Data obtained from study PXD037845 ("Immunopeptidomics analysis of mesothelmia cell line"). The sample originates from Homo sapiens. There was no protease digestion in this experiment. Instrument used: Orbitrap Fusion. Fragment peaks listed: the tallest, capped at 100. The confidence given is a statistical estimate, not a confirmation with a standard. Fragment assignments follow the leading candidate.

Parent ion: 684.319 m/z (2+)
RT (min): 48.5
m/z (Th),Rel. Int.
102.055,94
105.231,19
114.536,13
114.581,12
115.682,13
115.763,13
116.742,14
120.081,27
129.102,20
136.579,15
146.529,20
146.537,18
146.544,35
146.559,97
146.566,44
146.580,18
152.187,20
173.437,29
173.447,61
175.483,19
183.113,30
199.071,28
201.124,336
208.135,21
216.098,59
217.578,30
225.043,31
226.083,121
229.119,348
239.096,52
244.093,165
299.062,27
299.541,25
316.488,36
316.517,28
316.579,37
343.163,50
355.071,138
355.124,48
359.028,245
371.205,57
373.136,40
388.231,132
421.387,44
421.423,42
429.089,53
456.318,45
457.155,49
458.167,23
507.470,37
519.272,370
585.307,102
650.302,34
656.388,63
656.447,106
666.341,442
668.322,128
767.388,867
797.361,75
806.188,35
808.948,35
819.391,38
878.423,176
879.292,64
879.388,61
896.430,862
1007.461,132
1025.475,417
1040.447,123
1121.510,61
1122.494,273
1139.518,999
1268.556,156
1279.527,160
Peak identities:
y3	388.231
y4	519.272
y5	666.341
y6	767.388
y7	896.430
y8	1025.475
y9	1139.518
y10	1268.556
b2	229.119
b3	343.163
y3-NH3	371.205
y7-H2O	878.423
y8-H2O	1007.461
y9-H2O	1121.510
y9-NH3	1122.494
a2	201.124
int. EN-CO	216.098
int. EN-H2O	226.083
int. EN	244.093
int. ENE-H2O	355.124
int. ENE	373.136
imm(E)	102.055
imm(F)	120.081
Match: VENEETFMNRV
Confidence in the match: 0.99
Could also be: none found
Molecular formula: C57H90N16O21S; Theoretical neutral mass: 1366.6187 Da; Matched intensity: 71%; Cleavages seen: 8 of 10; From protein: Mortality factor 4-like protein 1 (MORF4L1, Q9UBU8); Protein positions: 183-193; Protein's organism: Homo sapiens; Measured neutral mass: 1366.623 Da; Order not shown by the fragments: N9-V11